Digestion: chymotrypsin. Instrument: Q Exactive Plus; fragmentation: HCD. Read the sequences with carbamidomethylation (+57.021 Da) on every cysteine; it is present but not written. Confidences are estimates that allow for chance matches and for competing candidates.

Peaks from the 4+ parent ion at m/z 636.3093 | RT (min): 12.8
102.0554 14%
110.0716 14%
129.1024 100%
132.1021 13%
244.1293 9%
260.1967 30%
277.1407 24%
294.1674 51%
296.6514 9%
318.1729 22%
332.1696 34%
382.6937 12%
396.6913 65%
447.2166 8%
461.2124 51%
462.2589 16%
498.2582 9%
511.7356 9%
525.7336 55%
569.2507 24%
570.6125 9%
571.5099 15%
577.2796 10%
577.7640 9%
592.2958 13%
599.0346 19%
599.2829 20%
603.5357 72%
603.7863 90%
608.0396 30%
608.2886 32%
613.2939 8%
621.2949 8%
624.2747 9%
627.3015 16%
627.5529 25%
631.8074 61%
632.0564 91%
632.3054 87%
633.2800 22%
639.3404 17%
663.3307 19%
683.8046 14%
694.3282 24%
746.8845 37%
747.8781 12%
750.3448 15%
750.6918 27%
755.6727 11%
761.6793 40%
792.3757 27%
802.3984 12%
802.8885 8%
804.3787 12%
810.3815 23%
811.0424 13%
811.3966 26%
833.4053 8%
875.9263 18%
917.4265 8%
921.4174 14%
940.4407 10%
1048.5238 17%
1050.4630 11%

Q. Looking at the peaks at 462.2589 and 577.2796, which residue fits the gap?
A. Measured gap 115.0207 versus residue mass 115.0269: a match to aspartate (D).

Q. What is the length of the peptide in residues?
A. The peptide has 23 residues.

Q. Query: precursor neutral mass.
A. From (m/z − 1.00728) × 4 we get 2541.208 Da.

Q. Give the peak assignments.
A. 132.1021 [y1], 260.1967 [y2], 462.2589 [y4], 577.2796 [y5], 833.4053 [y7], 1048.5238 [y9], 639.3404 [y11^2], 746.8845 [y13^2], 498.2582 [y13^3], 875.9263 [y15^2], 940.4407 [y16^2], 627.3015 [y16^3], 294.1674 [b2], 592.2958 [b6], 296.6514 [b6^2], 663.3307 [b7], 332.1696 [b7^2], 792.3757 [b8], 396.6913 [b8^2], 921.4174 [b9], 461.2124 [b9^2], 1050.4630 [b10], 525.7336 [b10^2], 569.2507 [b11^2], 633.2800 [b12^2], 683.8046 [b13^2], 570.6125 [b16^3], 613.2939 [b17^3], 694.3282 [b19^3], 761.6793 [b21^3], 804.3787 [b22^3], 802.8885 [y14-NH3^2], 277.1407 [b2-NH3], 624.2747 [b12-H2O^2], 631.8074 [precursor-H2O^4], 632.0564 [precursor-NH3^4], 244.1293 [DK internal], 102.0554 [imm. E], 110.0716 [imm. H], 632.3054 [precursor-NH3^4 isotope]

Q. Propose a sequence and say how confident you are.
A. HRPGSGAEEESQTKSKQQDSDKL
Match probability: 99%
Alternatives: none close

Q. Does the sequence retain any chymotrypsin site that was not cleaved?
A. No, none.

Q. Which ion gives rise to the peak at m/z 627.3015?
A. m/z 627.3015 corresponds to y16^3, i.e. the last 16 residues (EEESQTKSKQQDSDKL), charge 3+.